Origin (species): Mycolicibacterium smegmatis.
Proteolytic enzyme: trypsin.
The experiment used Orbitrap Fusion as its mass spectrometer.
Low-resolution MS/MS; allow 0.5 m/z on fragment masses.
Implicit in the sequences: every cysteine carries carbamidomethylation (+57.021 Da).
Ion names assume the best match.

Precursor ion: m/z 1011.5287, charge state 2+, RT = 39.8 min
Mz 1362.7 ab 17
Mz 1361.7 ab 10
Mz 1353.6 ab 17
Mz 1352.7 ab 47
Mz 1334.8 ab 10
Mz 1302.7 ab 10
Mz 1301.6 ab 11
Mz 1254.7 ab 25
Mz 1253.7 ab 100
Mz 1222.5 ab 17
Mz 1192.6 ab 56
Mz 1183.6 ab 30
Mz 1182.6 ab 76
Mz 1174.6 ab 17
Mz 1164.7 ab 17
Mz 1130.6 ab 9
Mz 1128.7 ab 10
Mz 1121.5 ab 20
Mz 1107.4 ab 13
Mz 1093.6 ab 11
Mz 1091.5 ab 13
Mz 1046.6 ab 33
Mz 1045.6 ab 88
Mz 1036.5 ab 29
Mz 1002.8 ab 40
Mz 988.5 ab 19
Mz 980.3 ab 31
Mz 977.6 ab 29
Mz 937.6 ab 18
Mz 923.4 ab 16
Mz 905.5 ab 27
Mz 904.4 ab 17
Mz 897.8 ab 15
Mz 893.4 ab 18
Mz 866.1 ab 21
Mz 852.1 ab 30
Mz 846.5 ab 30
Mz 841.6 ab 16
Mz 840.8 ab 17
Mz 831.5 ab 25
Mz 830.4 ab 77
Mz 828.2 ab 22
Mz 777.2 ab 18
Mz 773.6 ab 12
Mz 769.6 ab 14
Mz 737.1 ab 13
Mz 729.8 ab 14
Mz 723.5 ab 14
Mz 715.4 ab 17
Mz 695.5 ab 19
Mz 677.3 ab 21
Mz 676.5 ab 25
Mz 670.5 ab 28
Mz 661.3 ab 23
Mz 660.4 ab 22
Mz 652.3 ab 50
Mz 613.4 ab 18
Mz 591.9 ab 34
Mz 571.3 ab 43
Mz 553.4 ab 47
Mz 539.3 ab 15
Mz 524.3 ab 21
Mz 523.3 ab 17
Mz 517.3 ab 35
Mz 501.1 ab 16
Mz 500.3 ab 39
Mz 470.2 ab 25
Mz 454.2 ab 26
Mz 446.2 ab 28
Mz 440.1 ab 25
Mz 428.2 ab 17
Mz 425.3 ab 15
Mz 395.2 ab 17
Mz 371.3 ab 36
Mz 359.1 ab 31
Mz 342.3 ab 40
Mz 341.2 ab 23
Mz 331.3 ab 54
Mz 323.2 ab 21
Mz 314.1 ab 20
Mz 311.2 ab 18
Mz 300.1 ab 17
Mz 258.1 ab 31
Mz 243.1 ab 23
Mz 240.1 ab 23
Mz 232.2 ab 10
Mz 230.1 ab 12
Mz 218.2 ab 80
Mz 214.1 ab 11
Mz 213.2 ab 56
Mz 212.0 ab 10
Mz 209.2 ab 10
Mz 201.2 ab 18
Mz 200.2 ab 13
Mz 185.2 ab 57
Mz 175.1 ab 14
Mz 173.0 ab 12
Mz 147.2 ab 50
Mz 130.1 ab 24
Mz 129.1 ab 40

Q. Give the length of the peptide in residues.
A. It has 20 residues.

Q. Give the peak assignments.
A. 147.2 = y1 +K | 218.2 = y2 +A | 331.3 = y3 +I | 446.2 = y4 +D | 517.3 = y5 +A | 830.4 = y8 +PSE | 988.5 = y10 +GT | 1045.6 = y11 +G | 523.3 = y11++ | 1182.6 = y12 +H | 591.9 = y12++ | 1253.7 = y13 +A | 1352.7 = y14 +V | 777.2 = y16++ +TV | 905.5 = y18++ +EQ | 213.2 = b2 +VL | 342.3 = b3 +E | 470.2 = b4 +Q | 571.3 = b5 +T | 670.5 = b6 +V | 769.6 = b7 +V | 977.6 = b9 +AH | 1091.5 = b11 +GG | 1192.6 = b12 +T | 846.5 = b17++ | 129.1 = y1-H2O | 200.2 = y2-H2O | 201.2 = y2-NH3 | 428.2 = y4-H2O | 715.4 = y7-H2O | 553.4 = b5-H2O | 652.3 = b6-H2O | 1174.6 = b12-H2O | 185.2 = a2 | 1002.8 = precursor-H2O++ | 831.5 = y8 isotope | 1046.6 = y11 isotope | 1183.6 = y12 isotope | 1254.7 = y13 isotope | 1353.6 = y14 isotope

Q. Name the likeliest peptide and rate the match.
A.
  VLEQTVVAHGGTPSEADIAK 0.99

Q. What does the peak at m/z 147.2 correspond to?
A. At m/z 147.2: y1, corresponding to the last residue (K), charge 1+.

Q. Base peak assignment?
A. The peak at m/z 1253.7 is the ion y13, which here means the last 13 residues (AHGGTPSEADIAK), charge 1+.

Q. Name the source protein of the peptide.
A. Phosphonoacetaldehyde hydrolase (MSMEG_4401, A0R0I8), residues 37 to 56; number of other genes with the same peptide: 1.